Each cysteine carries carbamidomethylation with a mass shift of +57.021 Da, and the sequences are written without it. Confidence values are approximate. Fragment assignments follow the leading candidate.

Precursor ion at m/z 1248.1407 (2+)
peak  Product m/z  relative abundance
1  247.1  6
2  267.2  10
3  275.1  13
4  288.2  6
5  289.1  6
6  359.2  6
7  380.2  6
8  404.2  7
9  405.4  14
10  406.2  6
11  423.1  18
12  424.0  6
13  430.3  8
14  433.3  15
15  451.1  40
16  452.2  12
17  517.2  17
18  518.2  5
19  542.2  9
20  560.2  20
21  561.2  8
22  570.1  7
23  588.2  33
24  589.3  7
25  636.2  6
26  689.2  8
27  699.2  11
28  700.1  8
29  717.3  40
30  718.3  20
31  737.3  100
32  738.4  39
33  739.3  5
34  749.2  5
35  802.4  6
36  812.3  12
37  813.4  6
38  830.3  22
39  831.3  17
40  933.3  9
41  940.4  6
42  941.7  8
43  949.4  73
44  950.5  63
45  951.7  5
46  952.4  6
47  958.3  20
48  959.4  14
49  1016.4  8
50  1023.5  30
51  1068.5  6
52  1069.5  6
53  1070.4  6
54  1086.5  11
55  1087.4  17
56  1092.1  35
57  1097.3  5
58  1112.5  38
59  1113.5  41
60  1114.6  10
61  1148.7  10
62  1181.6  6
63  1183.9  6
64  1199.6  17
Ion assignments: [(288.2, "y2 +LR"), (359.2, "y3 +A"), (430.3, "y4 +A"), (517.2, "y5 +S"), (737.3, "y7 +GY"), (949.4, "y9 +PD"), (1112.5, "y10 +Y"), (1023.5, "y18 2+"), (451.1, "b4"), (588.2, "b5 +H"), (717.3, "b6 +E"), (830.3, "b7 +I"), (958.3, "b8 +Q"), (1086.5, "b9 +Q"), (1199.6, "b10 +L"), (433.3, "b4-H2O"), (570.1, "b5-H2O"), (699.2, "b6-H2O"), (812.3, "b7-H2O"), (940.4, "b8-H2O"), (1068.5, "b9-H2O"), (1069.5, "b9-NH3"), (1181.6, "b10-H2O"), (423.1, "a4"), (560.2, "a5"), (689.2, "a6"), (802.4, "a7"), (452.2, "b4 isotope"), (518.2, "y5 isotope"), (589.3, "b5 isotope"), (718.3, "b6 isotope"), (738.4, "y7 isotope"), (813.4, "b7-H2O isotope"), (959.4, "b8 isotope")]
Call: EALHHEIQQLALYPDGYSAALR, toss-up, 50% or EAIHHEIQQLALYPDGYSAALR, toss-up, 50%
Mass alone cannot separate the I and L versions.

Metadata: Sampled organism(s): Bacillus subtilis subsp. subtilis NCIB 3610 = ATCC 6051 = DSM 10. Protease for the digest: trypsin. Which fragmentation method? HCD. Fragment masses are of low resolution, good to about 0.5 m/z.